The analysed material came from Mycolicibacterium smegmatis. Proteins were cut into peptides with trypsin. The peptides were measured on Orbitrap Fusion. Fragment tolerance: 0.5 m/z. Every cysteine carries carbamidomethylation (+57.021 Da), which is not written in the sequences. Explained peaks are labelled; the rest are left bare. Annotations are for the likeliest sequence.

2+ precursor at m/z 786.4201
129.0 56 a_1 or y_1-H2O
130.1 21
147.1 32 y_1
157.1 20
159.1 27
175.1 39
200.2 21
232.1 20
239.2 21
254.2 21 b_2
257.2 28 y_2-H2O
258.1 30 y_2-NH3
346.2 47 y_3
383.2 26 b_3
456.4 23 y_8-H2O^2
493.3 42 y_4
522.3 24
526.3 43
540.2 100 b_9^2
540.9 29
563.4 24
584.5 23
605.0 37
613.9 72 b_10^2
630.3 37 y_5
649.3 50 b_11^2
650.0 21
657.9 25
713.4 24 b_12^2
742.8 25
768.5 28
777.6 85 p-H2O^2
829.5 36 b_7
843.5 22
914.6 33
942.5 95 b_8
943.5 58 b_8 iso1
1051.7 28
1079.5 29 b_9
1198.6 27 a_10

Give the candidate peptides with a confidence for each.
1. RPELFEGIHFAQK	0.99